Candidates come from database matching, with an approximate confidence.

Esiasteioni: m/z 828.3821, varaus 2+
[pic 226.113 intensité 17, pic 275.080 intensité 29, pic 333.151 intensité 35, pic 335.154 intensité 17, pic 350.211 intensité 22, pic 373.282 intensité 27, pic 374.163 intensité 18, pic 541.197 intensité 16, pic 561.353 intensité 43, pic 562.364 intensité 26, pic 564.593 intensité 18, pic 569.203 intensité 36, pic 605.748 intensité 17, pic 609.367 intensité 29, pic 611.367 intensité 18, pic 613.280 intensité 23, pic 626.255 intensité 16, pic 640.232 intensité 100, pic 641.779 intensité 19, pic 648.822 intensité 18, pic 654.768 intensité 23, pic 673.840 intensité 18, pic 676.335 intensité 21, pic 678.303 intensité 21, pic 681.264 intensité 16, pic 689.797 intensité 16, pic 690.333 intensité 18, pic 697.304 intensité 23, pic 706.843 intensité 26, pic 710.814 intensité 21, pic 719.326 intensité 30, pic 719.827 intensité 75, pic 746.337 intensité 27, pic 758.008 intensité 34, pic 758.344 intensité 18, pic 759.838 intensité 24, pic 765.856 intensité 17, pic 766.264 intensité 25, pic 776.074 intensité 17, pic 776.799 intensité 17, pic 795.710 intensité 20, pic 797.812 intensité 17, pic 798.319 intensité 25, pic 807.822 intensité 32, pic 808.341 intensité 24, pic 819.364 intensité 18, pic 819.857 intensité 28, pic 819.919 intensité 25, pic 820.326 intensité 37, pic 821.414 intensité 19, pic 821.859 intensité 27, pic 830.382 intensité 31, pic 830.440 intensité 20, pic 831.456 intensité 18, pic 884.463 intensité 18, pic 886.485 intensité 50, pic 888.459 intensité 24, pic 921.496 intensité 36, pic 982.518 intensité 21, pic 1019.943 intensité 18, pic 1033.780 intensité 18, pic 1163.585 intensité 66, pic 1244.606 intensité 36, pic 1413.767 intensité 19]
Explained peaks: 373.28: y3; 561.35: y5; 886.49: y8; 1163.59: y10; 719.33: y12^2+; 333.15: b3; 710.81: y12-NH3^2+; 746.34: y13-NH3^2+; 819.36: precursor-H2O^2+; 819.86: precursor-NH3^2+
Matches:
#1 FANC(+57.02)NYN(-17.03)DISTLLK | 35%
Measured neutral mass: 1654.750 Da

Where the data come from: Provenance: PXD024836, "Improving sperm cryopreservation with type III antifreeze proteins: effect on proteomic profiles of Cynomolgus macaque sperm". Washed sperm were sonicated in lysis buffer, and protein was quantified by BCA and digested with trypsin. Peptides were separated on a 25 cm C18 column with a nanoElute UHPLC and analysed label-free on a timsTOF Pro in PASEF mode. The sample: organism: Macaca fascicularis; material: sperm. The digesting enzyme was trypsin. What were the spectra measured on? timsTOF Pro.